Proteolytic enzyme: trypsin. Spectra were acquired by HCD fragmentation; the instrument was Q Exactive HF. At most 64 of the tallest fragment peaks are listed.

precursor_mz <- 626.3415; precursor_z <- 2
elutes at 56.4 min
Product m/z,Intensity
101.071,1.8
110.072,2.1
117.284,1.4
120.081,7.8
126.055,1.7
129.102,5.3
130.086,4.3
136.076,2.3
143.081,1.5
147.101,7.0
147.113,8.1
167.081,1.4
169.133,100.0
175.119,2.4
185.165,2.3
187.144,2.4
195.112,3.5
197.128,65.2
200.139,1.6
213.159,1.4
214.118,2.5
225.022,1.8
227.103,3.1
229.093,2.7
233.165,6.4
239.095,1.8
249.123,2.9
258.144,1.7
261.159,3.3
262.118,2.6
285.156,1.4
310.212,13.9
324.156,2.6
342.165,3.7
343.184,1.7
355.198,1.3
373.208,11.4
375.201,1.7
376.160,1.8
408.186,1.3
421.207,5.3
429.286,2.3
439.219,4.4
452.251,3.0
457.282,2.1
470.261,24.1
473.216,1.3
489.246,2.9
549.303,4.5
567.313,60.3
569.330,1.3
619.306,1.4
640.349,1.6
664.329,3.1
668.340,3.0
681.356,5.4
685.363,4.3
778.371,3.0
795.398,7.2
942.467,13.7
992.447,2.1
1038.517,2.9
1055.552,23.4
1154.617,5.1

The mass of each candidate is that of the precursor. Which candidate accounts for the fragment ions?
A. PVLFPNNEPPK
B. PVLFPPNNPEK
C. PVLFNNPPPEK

Choice C (PVLFNNPPPEK). Matched b and y ions stand at 9 for A, 9 for B and 13 for C.

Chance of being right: 99%
Fragment ions: 120.081: F immonium | 129.102: y_1-H2O | 130.086: y_1-NH3 | 147.113: y_1 | 169.133: a_2 | 185.165: internal VL-CO | 195.112: internal PP | 197.128: b_2 | 213.159: internal VL | 227.103: internal PE | 229.093: internal NN | 233.165: internal LF-CO | 258.144: y_2-H2O | 261.159: internal LF | 262.118: internal FN | 310.212: b_3 | 324.156: internal PPE | 355.198: y_3-H2O | 373.208: y_3 | 375.201: internal LFN | 376.160: internal FNN | 421.207: internal PPPE | 429.286: a_4 | 452.251: y_4-H2O | 457.282: b_4 | 470.261: y_4 | 473.216: internal FNNP | 489.246: internal LFNN | 549.303: y_5-H2O | 567.313: y_5 | 664.329: y_6-NH3 | 668.340: b_6-NH3 | 681.356: y_6 | 685.363: b_6 | 778.371: y_7-NH3 | 795.398: y_7 | 942.467: y_8 | 1038.517: y_9-NH3 | 1055.552: y_9 | 1154.617: y_10